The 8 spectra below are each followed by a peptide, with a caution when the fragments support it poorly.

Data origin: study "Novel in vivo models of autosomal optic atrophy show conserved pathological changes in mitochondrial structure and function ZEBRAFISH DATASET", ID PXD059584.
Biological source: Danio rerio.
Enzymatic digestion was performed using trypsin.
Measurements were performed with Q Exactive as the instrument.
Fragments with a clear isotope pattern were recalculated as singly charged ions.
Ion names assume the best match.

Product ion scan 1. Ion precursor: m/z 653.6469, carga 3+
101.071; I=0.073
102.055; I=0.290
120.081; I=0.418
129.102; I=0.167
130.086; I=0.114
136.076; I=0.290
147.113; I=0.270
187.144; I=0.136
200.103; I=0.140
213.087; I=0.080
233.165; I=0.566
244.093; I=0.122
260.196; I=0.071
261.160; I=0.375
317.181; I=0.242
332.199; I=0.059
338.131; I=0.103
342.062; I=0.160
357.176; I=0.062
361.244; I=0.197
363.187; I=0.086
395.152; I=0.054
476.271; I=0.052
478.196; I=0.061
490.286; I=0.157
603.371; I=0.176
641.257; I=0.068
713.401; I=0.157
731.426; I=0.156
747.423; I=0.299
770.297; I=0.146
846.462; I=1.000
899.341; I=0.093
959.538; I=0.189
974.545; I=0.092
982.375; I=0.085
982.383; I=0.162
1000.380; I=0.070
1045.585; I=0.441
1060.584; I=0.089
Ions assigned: 101.071 (immonium Q), 102.055 (immonium E), 129.102 (y1-H2O+), 130.086 (y1-NH3+), 136.076 (immonium Y), 147.113 (y1+), 244.093 (internal DQ), 260.196 (y2+), 357.176 (internal LDQ), 361.244 (y3+), 478.196 (b4+), 490.286 (y4+), 603.371 (y5+), 641.257 (b5+), 731.426 (y6+), 770.297 (b6+), 846.462 (y7+), 899.341 (b7+), 959.538 (y8+), 982.383 (b8-H2O+), 1000.380 (b8+), 1060.584 (y9+)
Ranked matches: {"M[Oxidation]KN[Deamidated]SYEETLDQLETLK": 0.95}

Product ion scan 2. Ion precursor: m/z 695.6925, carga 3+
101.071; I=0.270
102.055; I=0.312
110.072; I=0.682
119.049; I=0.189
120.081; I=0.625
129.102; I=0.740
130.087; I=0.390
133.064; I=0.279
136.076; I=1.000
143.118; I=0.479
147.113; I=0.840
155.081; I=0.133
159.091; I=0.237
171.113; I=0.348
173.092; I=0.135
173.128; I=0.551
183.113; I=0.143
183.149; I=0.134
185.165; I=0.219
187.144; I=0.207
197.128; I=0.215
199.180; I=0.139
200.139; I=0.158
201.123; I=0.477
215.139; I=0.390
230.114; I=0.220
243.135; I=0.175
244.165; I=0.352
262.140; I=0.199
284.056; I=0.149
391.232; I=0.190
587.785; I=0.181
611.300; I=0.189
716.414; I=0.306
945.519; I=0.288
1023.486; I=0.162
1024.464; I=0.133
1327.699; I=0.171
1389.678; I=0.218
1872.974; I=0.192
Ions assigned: 101.071 (immonium Q), 102.055 (immonium E), 110.072 (immonium H), 120.081 (immonium F), 129.102 (y1-H2O+), 130.087 (y1-NH3+), 147.113 (y1+), 200.139 (a2+), 262.140 (y2+), 716.414 (y6+), 945.519 (y8+), 1024.464 (b10-NH3+)
Ranked matches: {"INNHFGAADTVTQVEILDK": 0.60}

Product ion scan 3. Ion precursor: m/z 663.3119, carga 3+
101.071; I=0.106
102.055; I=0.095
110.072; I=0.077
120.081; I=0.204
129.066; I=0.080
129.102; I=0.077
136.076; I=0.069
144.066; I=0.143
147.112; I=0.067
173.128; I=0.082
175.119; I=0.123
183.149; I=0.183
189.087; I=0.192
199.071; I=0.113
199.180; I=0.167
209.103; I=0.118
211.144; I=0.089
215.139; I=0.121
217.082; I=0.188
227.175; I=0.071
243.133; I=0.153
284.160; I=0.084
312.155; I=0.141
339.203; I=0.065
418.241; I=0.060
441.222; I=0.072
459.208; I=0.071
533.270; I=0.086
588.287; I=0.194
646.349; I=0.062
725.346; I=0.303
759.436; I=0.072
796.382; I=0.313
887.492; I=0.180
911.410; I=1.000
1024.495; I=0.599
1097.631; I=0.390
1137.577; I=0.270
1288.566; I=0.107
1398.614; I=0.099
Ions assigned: 101.071 (immonium Q), 102.055 (immonium E), 110.072 (immonium H), 120.081 (immonium F), 175.119 (y1+), 189.087 (a2+), 199.071 (b2-H2O+), 199.180 (internal LI-CO), 209.103 (internal AH), 215.139 (internal TL), 217.082 (b2+), 227.175 (internal LI), 243.133 (internal LE), 312.155 (b3-H2O+), 441.222 (y3+), 459.208 (b4+), 588.287 (y4+), 725.346 (y5+), 796.382 (y6+), 911.410 (y7+), 1024.495 (y8+), 1137.577 (y9+), 1288.566 (y10+), 1398.614 (y11-H2O+)
Ranked matches: {"DTLELQC[Trioxidation]LIDAHFEHR": 0.90}

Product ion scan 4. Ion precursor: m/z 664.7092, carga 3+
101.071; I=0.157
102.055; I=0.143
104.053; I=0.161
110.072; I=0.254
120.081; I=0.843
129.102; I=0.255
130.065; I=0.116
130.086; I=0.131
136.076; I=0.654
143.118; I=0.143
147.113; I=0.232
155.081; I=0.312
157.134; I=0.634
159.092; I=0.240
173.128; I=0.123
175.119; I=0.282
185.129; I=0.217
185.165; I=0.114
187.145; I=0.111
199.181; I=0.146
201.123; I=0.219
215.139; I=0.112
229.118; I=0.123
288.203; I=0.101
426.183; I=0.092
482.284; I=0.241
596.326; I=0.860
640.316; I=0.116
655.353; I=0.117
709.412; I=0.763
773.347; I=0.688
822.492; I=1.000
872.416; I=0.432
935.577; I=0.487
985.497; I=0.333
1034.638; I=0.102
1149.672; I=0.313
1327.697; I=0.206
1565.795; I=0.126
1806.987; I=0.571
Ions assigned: 104.053 (immonium M), 110.072 (immonium H), 155.081 (internal PG), 157.134 (a2+), 175.119 (y1+), 185.129 (b2+), 187.145 (internal TI-CO), 201.123 (internal ID-CO), 215.139 (internal TI), 229.118 (internal ID), 288.203 (y2+), 482.284 (y4+), 596.326 (y5+), 709.412 (y6+), 822.492 (y7+), 935.577 (y8+), 1034.638 (y9+), 1149.672 (y10+), 1806.987 (y17+)
Ranked matches: {"ALPGMGTTIDVILINGHLR isolated at M+1": 0.99}

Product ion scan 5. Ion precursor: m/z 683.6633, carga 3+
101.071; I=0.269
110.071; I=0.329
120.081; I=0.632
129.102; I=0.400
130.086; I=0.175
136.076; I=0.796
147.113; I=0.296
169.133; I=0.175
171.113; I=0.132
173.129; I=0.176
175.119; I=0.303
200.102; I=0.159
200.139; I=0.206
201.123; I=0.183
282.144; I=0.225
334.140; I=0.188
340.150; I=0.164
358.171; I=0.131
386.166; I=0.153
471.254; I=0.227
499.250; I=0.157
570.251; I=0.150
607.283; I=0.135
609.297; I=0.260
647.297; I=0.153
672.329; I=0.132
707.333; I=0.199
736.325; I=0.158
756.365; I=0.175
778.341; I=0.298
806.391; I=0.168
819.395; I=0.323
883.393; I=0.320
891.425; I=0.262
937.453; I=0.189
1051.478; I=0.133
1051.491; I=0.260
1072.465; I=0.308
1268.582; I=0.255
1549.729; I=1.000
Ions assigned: 110.071 (immonium H), 120.081 (immonium F), 136.076 (immonium Y), 175.119 (y1+), 334.140 (internal FEG), 607.283 (y5+), 672.329 (y6-CH4SO+), 736.325 (y6+), 819.395 (y7-CH4SO+), 883.393 (y7+), 937.453 (b8+), 1051.491 (b9+)
Ranked matches: {"SHHLAVEYNIFEGM[Oxidation]EVR isolated at M+2": 0.90}
Probable second peptide in the scan: IGGDGVPPSPVSNDFGYGGQK/3 at m/z 683.33, with 147.113 (y1+), 171.113 (b2+), 499.250 (b6+), 609.297 (y6+), 756.365 (y7+), 1072.465 (y10+), 1268.582 (y12+), 1549.729 (y15+)

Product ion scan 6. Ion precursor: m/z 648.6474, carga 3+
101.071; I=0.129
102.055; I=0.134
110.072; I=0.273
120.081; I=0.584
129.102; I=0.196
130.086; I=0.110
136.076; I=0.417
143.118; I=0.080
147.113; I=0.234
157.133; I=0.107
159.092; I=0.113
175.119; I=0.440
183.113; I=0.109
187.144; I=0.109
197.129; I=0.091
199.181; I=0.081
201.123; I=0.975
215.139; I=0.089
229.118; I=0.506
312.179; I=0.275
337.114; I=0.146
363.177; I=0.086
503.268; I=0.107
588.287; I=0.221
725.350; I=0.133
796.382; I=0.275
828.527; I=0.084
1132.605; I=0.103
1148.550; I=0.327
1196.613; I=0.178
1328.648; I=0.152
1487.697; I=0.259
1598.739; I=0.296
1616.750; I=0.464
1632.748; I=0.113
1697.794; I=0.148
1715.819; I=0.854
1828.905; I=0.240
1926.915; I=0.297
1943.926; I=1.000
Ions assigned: 101.071 (immonium Q), 102.055 (immonium E), 110.072 (immonium H), 120.081 (immonium F), 175.119 (y1+), 201.123 (a2+), 229.118 (b2+), 312.179 (y2+), 363.177 (y5++), 588.287 (y4+), 725.350 (y5+), 796.382 (y6+), 1148.550 (b10+), 1487.697 (y12+), 1598.739 (y13-H2O+), 1616.750 (y13+), 1632.748 (b14+), 1697.794 (y14-H2O+), 1715.819 (y14+), 1828.905 (y15+), 1943.926 (precursor+)
Ranked matches: {"DLVELQALIDAHFEHR and a calcium ion in place of two protons (+37.947 Da), position not fixed by the fragments": 0.90}

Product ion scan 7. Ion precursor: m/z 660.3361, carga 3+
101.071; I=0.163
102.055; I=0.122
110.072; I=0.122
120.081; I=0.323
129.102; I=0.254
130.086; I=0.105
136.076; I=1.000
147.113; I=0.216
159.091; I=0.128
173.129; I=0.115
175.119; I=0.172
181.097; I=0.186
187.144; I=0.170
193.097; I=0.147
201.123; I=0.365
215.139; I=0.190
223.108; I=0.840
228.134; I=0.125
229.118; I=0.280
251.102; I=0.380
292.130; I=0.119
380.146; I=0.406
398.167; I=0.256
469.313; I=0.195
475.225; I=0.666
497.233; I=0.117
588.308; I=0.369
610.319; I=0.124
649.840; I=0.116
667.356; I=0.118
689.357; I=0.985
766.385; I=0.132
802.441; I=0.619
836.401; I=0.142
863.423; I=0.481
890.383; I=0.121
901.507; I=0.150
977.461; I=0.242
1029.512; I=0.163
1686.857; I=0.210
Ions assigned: 101.071 (immonium Q), 102.055 (immonium E), 129.102 (y1-H2O+), 130.086 (y1-NH3+), 136.076 (immonium Y), 147.113 (y1+), 159.091 (immonium W), 292.130 (b2+), 836.401 (y6+), 1029.512 (b9+), 1686.857 (y14+)
Ranked matches: {"YQGPRDLQALENWM[Oxidation]LK isolated at M+1": 0.55}

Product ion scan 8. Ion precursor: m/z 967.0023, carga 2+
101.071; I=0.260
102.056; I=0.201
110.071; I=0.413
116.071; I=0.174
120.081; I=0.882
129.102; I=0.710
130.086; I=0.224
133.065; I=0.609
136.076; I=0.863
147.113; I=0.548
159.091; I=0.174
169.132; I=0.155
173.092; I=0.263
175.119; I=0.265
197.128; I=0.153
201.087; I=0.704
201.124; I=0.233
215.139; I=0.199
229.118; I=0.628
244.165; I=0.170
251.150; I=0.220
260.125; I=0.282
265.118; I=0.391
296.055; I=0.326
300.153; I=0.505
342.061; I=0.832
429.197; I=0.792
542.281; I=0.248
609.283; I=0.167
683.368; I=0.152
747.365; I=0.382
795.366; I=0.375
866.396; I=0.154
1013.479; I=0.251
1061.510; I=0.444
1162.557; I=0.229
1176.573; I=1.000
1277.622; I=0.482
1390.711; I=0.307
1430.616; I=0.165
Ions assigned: 102.056 (immonium E), 110.071 (immonium H), 116.071 (y1+), 120.081 (immonium F), 136.076 (immonium Y), 169.132 (internal PV-CO), 173.092 (a2+), 197.128 (internal PV), 201.087 (b2+), 201.124 (internal VT), 215.139 (internal LT), 229.118 (internal EV), 244.165 (y2+), 300.153 (b3+), 429.197 (b4+), 542.281 (b5+), 1061.510 (y9-H2O+), 1176.573 (y10+), 1277.622 (y11+), 1390.711 (y12+)
Ranked matches: {"AEVEILTPVTFHGMYKP isolated at M+1": 0.99}